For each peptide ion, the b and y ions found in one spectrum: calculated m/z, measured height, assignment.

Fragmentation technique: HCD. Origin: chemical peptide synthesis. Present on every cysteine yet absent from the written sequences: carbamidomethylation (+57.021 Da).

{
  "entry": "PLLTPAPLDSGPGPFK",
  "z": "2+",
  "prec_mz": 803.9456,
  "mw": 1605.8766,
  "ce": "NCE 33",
  "ms2": [
  {"mz": 147.113, "intensity": 3.6, "ann": "y1"},
  {"mz": 211.144, "intensity": 60.9, "ann": "b2"},
  {"mz": 294.181, "intensity": 4.1, "ann": "y2"},
  {"mz": 324.228, "intensity": 27.9, "ann": "b3"},
  {"mz": 391.234, "intensity": 2.6, "ann": "y3"},
  {"mz": 425.276, "intensity": 18.3, "ann": "b4"},
  {"mz": 448.255, "intensity": 1.6, "ann": "y4"},
  {"mz": 507.766, "intensity": 12.6, "ann": "y10++"},
  {"mz": 545.308, "intensity": 17.7, "ann": "y5"},
  {"mz": 602.330, "intensity": 11.5, "ann": "y6"},
  {"mz": 689.362, "intensity": 20.5, "ann": "y7"},
  {"mz": 755.419, "intensity": 3.3, "ann": "y15++"},
  {"mz": 804.389, "intensity": 13.4, "ann": "y8"},
  {"mz": 917.473, "intensity": 3.4, "ann": "y9"},
  {"mz": 1014.525, "intensity": 49.6, "ann": "y10"},
  {"mz": 1085.563, "intensity": 8.8, "ann": "y11"},
  {"mz": 1182.615, "intensity": 100.0, "ann": "y12"},
  {"mz": 1216.657, "intensity": 1.8, "ann": "b13"},
  {"mz": 1283.663, "intensity": 20.9, "ann": "y13"},
  {"mz": 1396.747, "intensity": 13.1, "ann": "y14"},
  {"mz": 1509.831, "intensity": 2.1, "ann": "y15"}
]
}

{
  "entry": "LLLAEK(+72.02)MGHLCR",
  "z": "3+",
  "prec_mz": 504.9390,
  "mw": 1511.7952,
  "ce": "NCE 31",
  "ms2": [
  {"mz": 175.119, "intensity": 30.5, "ann": "y1"},
  {"mz": 227.175, "intensity": 100.0, "ann": "b2"},
  {"mz": 321.661, "intensity": 1.6, "ann": "y5++"},
  {"mz": 340.259, "intensity": 6.7, "ann": "b3"},
  {"mz": 411.297, "intensity": 0.7, "ann": "b4"},
  {"mz": 540.339, "intensity": 0.8, "ann": "b5"},
  {"mz": 642.314, "intensity": 18.6, "ann": "y5"},
  {"mz": 643.821, "intensity": 0.3, "ann": "y10++"},
  {"mz": 740.455, "intensity": 0.5, "ann": "b6"},
  {"mz": 773.355, "intensity": 0.2, "ann": "y6"},
  {"mz": 1065.576, "intensity": 0.4, "ann": "b9"},
  {"mz": 1102.513, "intensity": 0.3, "ann": "y8"}
]
}

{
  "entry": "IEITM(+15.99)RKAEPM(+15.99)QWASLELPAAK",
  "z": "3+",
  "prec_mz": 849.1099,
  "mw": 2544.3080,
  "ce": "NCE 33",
  "ms2": [
  {"mz": 147.113, "intensity": 71.6, "ann": "y1"},
  {"mz": 218.150, "intensity": 24.8, "ann": "y2"},
  {"mz": 243.134, "intensity": 20.0, "ann": "b2"},
  {"mz": 371.229, "intensity": 6.6, "ann": "y7++"},
  {"mz": 386.240, "intensity": 100.0, "ann": "y4"},
  {"mz": 499.324, "intensity": 21.7, "ann": "y5"},
  {"mz": 729.376, "intensity": 93.2, "ann": "y13++"},
  {"mz": 741.451, "intensity": 15.3, "ann": "y7"},
  {"mz": 828.483, "intensity": 36.6, "ann": "y8"},
  {"mz": 899.520, "intensity": 63.8, "ann": "y9"},
  {"mz": 1085.599, "intensity": 53.6, "ann": "y10"},
  {"mz": 1088.577, "intensity": 18.2, "ann": "b9"},
  {"mz": 1213.658, "intensity": 25.2, "ann": "y11"},
  {"mz": 1457.746, "intensity": 12.7, "ann": "y13"}
]
}

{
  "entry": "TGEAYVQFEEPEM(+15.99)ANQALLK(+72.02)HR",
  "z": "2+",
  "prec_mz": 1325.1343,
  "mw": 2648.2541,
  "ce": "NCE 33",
  "ms2": [
  {"mz": 159.076, "intensity": 25.7, "ann": "b2"},
  {"mz": 175.119, "intensity": 91.3, "ann": "y1"},
  {"mz": 288.119, "intensity": 63.8, "ann": "b3"},
  {"mz": 312.178, "intensity": 91.9, "ann": "y2"},
  {"mz": 359.156, "intensity": 100.0, "ann": "b4"},
  {"mz": 512.294, "intensity": 63.1, "ann": "y3"},
  {"mz": 522.219, "intensity": 57.8, "ann": "b5"},
  {"mz": 621.288, "intensity": 54.8, "ann": "b6"},
  {"mz": 625.378, "intensity": 38.6, "ann": "y4"},
  {"mz": 738.462, "intensity": 29.8, "ann": "y5"},
  {"mz": 809.499, "intensity": 33.2, "ann": "y6"},
  {"mz": 937.558, "intensity": 43.1, "ann": "y7"},
  {"mz": 1051.601, "intensity": 29.9, "ann": "y8"},
  {"mz": 1122.638, "intensity": 47.5, "ann": "y9"},
  {"mz": 1495.769, "intensity": 49.9, "ann": "y12"}
]
}

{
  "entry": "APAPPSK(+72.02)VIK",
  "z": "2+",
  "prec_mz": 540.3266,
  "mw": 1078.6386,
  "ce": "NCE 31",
  "ms2": [
  {"mz": 147.113, "intensity": 19.5, "ann": "y1"},
  {"mz": 169.097, "intensity": 100.0, "ann": "b2"},
  {"mz": 240.134, "intensity": 24.4, "ann": "b3"},
  {"mz": 260.197, "intensity": 4.2, "ann": "y2"},
  {"mz": 337.187, "intensity": 2.2, "ann": "b4"},
  {"mz": 359.265, "intensity": 0.6, "ann": "y3"},
  {"mz": 361.198, "intensity": 0.5, "ann": "b7++"},
  {"mz": 372.237, "intensity": 4.2, "ann": "y6++"},
  {"mz": 420.763, "intensity": 100.0, "ann": "y7++"},
  {"mz": 456.282, "intensity": 1.0, "ann": "y8++"},
  {"mz": 504.808, "intensity": 4.5, "ann": "y9++"},
  {"mz": 521.272, "intensity": 1.6, "ann": "b6"},
  {"mz": 559.381, "intensity": 2.1, "ann": "y4"},
  {"mz": 646.413, "intensity": 1.8, "ann": "y5"},
  {"mz": 721.388, "intensity": 1.1, "ann": "b7"},
  {"mz": 743.466, "intensity": 33.2, "ann": "y6"},
  {"mz": 820.456, "intensity": 2.0, "ann": "b8"},
  {"mz": 840.519, "intensity": 78.7, "ann": "y7"},
  {"mz": 911.556, "intensity": 28.2, "ann": "y8"},
  {"mz": 933.540, "intensity": 2.8, "ann": "b9"},
  {"mz": 1008.609, "intensity": 3.6, "ann": "y9"}
]
}

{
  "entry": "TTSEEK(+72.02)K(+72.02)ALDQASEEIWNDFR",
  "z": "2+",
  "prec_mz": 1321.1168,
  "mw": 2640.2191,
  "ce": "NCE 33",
  "ms2": [
  {"mz": 175.119, "intensity": 21.4, "ann": "y1"},
  {"mz": 203.103, "intensity": 6.6, "ann": "b2"},
  {"mz": 322.187, "intensity": 100.0, "ann": "y2"},
  {"mz": 551.257, "intensity": 13.4, "ann": "y4"},
  {"mz": 737.337, "intensity": 37.3, "ann": "y5"},
  {"mz": 748.336, "intensity": 8.1, "ann": "b6"},
  {"mz": 850.421, "intensity": 13.8, "ann": "y6"},
  {"mz": 979.463, "intensity": 13.6, "ann": "y7"},
  {"mz": 1108.506, "intensity": 5.9, "ann": "y8"},
  {"mz": 1195.538, "intensity": 20.6, "ann": "y9"},
  {"mz": 1266.575, "intensity": 14.4, "ann": "y10"},
  {"mz": 1394.634, "intensity": 13.8, "ann": "y11"},
  {"mz": 1509.661, "intensity": 19.0, "ann": "y12"},
  {"mz": 1622.745, "intensity": 11.3, "ann": "y13"},
  {"mz": 1693.782, "intensity": 8.1, "ann": "y14"}
]
}

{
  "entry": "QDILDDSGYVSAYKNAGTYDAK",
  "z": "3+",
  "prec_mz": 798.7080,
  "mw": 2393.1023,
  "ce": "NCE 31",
  "ms2": [
  {"mz": 147.113, "intensity": 39.2, "ann": "y1"},
  {"mz": 218.150, "intensity": 100.0, "ann": "y2"},
  {"mz": 244.093, "intensity": 38.7, "ann": "b2"},
  {"mz": 299.148, "intensity": 13.6, "ann": "y5++"},
  {"mz": 333.177, "intensity": 9.4, "ann": "y3"},
  {"mz": 357.177, "intensity": 12.5, "ann": "b3"},
  {"mz": 496.240, "intensity": 8.4, "ann": "y4"},
  {"mz": 585.288, "intensity": 16.4, "ann": "b5"},
  {"mz": 597.288, "intensity": 11.7, "ann": "y5"},
  {"mz": 601.296, "intensity": 4.1, "ann": "y11++"},
  {"mz": 654.309, "intensity": 9.0, "ann": "y6"},
  {"mz": 694.346, "intensity": 6.0, "ann": "y13++"},
  {"mz": 700.315, "intensity": 4.6, "ann": "b6"},
  {"mz": 804.389, "intensity": 0.9, "ann": "y15++"},
  {"mz": 835.389, "intensity": 1.7, "ann": "b15++"},
  {"mz": 839.389, "intensity": 2.3, "ann": "y8"},
  {"mz": 844.368, "intensity": 5.4, "ann": "b8"},
  {"mz": 905.418, "intensity": 2.9, "ann": "y17++"},
  {"mz": 967.484, "intensity": 5.6, "ann": "y9"},
  {"mz": 1019.474, "intensity": 3.9, "ann": "y19++"},
  {"mz": 1031.474, "intensity": 2.2, "ann": "b19++"},
  {"mz": 1130.548, "intensity": 1.1, "ann": "y10"},
  {"mz": 1133.529, "intensity": 4.2, "ann": "y21++"},
  {"mz": 1193.532, "intensity": 0.6, "ann": "b11"},
  {"mz": 1201.585, "intensity": 6.1, "ann": "y11"},
  {"mz": 1288.617, "intensity": 29.4, "ann": "y12"},
  {"mz": 1387.685, "intensity": 23.1, "ann": "y13"}
]
}

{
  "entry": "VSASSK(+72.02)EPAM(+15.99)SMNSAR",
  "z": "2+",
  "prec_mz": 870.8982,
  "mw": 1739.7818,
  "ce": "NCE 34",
  "ms2": [
  {"mz": 175.119, "intensity": 17.2, "ann": "y1"},
  {"mz": 187.108, "intensity": 10.7, "ann": "b2"},
  {"mz": 665.304, "intensity": 15.7, "ann": "y6"},
  {"mz": 812.339, "intensity": 11.1, "ann": "y7"},
  {"mz": 980.429, "intensity": 100.0, "ann": "y9"},
  {"mz": 1109.471, "intensity": 14.1, "ann": "y10"}
]
}

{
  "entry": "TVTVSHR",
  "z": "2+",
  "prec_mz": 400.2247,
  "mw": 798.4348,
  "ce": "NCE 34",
  "ms2": [
  {"mz": 175.119, "intensity": 100.0, "ann": "y1"},
  {"mz": 201.123, "intensity": 23.4, "ann": "b2"},
  {"mz": 312.178, "intensity": 44.6, "ann": "y2"},
  {"mz": 399.210, "intensity": 5.7, "ann": "y3"},
  {"mz": 401.239, "intensity": 4.1, "ann": "b4"},
  {"mz": 498.278, "intensity": 4.2, "ann": "y4"}
]
}